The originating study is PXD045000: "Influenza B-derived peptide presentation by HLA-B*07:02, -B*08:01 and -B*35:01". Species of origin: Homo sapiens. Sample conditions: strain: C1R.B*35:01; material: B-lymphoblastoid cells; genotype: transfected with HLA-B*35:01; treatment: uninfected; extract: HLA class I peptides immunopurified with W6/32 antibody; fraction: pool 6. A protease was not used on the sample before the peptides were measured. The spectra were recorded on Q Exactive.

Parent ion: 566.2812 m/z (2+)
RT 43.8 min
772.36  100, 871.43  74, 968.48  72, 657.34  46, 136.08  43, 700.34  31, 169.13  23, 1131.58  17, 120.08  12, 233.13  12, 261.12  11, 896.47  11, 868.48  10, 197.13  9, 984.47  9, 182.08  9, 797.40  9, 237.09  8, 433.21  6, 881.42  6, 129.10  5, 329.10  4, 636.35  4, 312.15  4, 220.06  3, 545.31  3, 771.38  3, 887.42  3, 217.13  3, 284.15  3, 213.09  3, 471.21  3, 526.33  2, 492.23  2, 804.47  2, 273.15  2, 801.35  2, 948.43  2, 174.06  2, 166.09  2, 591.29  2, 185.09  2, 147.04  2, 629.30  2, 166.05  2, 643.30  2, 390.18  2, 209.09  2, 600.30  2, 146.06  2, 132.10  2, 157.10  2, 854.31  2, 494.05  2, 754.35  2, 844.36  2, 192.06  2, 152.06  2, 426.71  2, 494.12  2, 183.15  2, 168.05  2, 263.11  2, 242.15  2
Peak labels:
  136.08 immonium Y
  169.13 PV-CO internal
  182.08 y1
  197.13 PV internal
  233.13 a2
  261.12 b2
  312.15 PVD internal
  657.34 y5
  754.35 y6-H2O
  772.36 y6
  871.43 y7
  968.48 y8
Candidate: YPVDGYRVY 0.99
Theoretical neutral mass: 1130.5397 Da | Precursor error: +7.2 ppm | Backbone bonds with an ion: 5 of 8 | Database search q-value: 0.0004 | Source protein: Retrotransposon-derived protein PEG10 (PEG10, Q86TG7) | Measured neutral mass: 1130.548 Da | Residues the ladder does not order: G5-V8